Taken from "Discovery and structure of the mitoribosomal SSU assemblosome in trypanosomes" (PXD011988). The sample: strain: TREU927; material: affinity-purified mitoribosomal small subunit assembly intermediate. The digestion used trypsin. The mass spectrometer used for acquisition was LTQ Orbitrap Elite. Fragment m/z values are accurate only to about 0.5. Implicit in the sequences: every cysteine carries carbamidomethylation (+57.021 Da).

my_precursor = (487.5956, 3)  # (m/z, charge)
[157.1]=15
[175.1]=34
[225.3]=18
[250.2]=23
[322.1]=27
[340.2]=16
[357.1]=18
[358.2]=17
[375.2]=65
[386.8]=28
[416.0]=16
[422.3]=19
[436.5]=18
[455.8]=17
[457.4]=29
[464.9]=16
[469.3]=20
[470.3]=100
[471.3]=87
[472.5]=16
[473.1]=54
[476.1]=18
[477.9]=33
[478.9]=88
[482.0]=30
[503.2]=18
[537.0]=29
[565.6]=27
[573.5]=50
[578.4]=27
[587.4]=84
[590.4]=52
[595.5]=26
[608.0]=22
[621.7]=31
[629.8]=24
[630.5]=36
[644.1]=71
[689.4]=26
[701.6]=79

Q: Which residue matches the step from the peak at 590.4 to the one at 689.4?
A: The two peaks differ by 99.0; this matches valine (V), residue mass 99.1.

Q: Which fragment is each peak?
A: 175.1 y1; 503.2 y4; 590.4 y5; 689.4 y6; 250.2 b4^2; 386.8 b6^2; 436.5 b7^2; 537.0 b9^2; 587.4 b10^2; 644.1 b11^2; 578.4 b10-18^2; 157.1 y1-18 or b2^2

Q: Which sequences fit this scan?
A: RRGEICVSNTLR
Probability: 0.99

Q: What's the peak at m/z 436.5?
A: The peak at m/z 436.5 belongs to b7^2, i.e. the first 7 residues (RRGEICV), charge 2+.

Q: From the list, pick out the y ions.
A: y1, y4, y5 and y6.